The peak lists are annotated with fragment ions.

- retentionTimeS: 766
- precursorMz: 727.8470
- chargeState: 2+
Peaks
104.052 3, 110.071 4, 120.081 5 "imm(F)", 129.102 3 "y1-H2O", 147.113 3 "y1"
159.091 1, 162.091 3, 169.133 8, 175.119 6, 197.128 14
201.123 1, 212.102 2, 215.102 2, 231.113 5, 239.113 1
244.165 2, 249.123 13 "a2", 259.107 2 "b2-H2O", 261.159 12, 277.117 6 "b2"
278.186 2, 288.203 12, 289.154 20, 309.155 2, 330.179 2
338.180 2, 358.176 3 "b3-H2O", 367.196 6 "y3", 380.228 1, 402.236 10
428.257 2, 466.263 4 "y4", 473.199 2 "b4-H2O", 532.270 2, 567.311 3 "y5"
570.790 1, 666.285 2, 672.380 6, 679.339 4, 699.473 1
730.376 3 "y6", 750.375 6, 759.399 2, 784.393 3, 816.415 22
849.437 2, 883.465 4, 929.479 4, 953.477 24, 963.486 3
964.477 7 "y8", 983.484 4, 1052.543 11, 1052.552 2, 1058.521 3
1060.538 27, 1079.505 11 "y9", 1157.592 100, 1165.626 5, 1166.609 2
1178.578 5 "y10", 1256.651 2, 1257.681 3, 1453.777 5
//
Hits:
  EFVDFSYTVGYK - 99%
Modifications: none
Precursor error: +2.0 ppm
Bonds covered: 8 of 11
Measured neutral mass: 1453.679 Da
Stretches of unproven order: E1-F2, F5-S6, G10-Y11

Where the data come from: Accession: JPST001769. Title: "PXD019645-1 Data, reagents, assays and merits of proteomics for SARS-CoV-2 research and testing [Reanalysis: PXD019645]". The peptides come from proteins digested with trypsin. Data were collected on Orbitrap Fusion Lumos.